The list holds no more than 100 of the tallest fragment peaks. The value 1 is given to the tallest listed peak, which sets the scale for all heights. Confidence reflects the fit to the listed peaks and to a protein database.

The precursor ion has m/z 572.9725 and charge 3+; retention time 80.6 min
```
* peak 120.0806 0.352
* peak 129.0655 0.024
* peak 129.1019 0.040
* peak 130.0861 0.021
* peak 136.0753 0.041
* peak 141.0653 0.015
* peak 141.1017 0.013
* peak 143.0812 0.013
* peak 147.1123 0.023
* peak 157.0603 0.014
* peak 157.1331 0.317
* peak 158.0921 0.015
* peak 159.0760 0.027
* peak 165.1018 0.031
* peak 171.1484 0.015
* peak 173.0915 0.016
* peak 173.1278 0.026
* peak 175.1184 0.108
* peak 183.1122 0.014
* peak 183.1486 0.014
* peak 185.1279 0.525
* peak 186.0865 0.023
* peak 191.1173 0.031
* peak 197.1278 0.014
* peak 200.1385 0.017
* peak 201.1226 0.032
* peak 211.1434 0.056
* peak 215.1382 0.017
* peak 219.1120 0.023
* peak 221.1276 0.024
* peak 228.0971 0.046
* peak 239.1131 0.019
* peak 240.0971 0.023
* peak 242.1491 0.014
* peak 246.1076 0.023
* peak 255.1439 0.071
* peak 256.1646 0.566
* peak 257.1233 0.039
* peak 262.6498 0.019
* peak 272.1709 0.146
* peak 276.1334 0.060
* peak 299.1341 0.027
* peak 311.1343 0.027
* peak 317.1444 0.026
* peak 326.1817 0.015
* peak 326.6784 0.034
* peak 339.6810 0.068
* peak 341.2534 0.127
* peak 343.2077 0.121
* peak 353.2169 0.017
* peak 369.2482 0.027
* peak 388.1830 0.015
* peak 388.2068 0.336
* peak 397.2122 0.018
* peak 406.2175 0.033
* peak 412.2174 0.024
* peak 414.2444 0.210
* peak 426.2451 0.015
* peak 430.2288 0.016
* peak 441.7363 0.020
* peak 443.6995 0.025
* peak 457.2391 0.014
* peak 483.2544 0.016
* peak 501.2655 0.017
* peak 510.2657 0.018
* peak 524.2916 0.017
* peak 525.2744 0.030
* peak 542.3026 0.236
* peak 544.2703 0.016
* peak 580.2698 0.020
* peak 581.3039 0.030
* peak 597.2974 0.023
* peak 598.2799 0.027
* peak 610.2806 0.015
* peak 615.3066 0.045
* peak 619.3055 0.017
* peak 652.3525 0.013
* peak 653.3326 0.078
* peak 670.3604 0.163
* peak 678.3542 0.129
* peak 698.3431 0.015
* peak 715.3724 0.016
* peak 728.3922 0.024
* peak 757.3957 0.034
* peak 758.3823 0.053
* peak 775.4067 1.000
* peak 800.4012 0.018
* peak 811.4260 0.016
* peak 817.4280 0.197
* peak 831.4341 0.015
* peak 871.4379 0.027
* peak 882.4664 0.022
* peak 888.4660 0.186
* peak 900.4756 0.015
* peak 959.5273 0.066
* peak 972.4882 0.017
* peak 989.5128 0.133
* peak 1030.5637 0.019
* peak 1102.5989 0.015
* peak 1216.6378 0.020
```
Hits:
1. LASSAANLTAFQQAAPR: very strong, 99%
PTMs: none | Monoisotopic mass: 1715.8955 Da | Mass error: +0.1 ppm | Share of listed intensity explained: 53% | Cleavages seen: 13 of 16 | Protein match: Aspartyl aminopeptidase (DNPEP, A0A671YWU3) | Position in protein: 351-367 | Species: Sparus aurata | Measured neutral mass: 1715.896 Da
Labelled peaks:
b2 185.1279
F immonium 120.0806
a2 157.1331
y5 542.3026
y4 414.2444
y7 817.4280
y8 888.4660
y6 670.3604
y2 272.1709
y9 989.5128
y3 343.2077
y1 175.1184
y6-NH3 653.3326
y2-NH3 255.1439
int(FQ) 276.1334
y15-NH3^2+ 758.3823
int(ASS-H2O) 228.0971
b7 615.3066
int(QQ) 257.1233
int(AF-CO) 191.1173
y5-NH3 525.2744
int(AS) 159.0760
b7-NH3 598.2799
y8-NH3 871.4379
int(ASSA) 317.1444
b5-H2O 412.2174
b8 728.3922
int(AN) 186.0865
int(ASS) 246.1076
b7-H2O 597.2974
int(AF) 219.1120
b10-H2O 882.4664
y11 1216.6378
y7-NH3 800.4012
b6 501.2655
int(LT) 215.1382
y9-NH3 972.4882
b5 430.2288
int(TA) 173.0915
b6-H2O 483.2544
b9-H2O 811.4260
y1-NH3 158.0921
y10 1102.5989
int(AS-H2O) 141.0653
b10 900.4756
y3-NH3 326.1817
int(LT-H2O) 197.1278
int(AA) 143.0812
Looks chimeric with: LAAIPPAFSTR/2 at m/z 572.33, with b3 256.1646, b4 369.2482, y4 510.2657, y5 581.3039, y6 678.3542, y7 775.4067, y9 959.5273, y10 1030.5637

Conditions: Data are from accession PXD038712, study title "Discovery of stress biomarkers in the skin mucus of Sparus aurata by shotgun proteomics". Species sampled: Sparus aurata. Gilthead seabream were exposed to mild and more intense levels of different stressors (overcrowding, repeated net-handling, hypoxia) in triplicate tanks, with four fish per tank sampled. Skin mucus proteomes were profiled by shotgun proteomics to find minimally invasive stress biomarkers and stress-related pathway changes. Sample details: material: skin mucus; treatment: hypoxia. Peptides were generated by digestion with trypsin. Instrument for these spectra: Q Exactive.